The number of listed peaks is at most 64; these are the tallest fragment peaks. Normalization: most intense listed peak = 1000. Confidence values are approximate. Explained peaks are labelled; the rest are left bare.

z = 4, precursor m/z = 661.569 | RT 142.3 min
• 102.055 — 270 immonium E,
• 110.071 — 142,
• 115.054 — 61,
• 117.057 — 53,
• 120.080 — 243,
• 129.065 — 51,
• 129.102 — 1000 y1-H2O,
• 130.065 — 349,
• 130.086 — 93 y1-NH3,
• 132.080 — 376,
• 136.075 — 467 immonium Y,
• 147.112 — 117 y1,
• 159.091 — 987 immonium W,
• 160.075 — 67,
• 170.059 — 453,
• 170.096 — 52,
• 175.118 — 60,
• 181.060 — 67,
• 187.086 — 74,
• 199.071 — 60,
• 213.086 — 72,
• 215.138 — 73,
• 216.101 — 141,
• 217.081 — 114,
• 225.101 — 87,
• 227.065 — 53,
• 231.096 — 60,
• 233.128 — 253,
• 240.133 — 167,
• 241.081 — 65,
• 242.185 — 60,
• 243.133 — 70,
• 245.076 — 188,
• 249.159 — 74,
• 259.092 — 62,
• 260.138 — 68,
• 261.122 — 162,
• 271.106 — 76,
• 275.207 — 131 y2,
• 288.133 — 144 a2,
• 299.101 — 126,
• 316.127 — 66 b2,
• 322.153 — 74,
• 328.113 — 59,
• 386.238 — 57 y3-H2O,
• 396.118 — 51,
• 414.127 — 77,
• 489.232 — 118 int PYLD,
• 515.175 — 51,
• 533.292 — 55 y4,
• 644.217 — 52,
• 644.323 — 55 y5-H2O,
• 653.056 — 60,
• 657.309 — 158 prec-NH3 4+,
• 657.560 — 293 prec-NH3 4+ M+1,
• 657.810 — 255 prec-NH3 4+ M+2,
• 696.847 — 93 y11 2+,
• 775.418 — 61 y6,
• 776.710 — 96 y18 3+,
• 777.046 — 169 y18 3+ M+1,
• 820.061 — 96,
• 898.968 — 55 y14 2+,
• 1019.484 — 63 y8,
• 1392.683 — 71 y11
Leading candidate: WEDETWYLKPYLDEIEEEKK, probable, 90%
Modified residues: none
Calculated monoisotopic mass: 2642.2428 Da
Explained intensity: 51%
Cleavages seen: 8 of 19
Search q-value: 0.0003
Neutral mass: 2642.247 Da
Order not shown by the fragments: W1-E2, D3-W6, Y7-K9, P10-L12, D13-E14, I15-E16

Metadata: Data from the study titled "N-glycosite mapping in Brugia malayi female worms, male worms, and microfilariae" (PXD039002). The sample derives from Brugia malayi. Protease: trypsin. MS instrument: Q Exactive | fragmentation: HCD.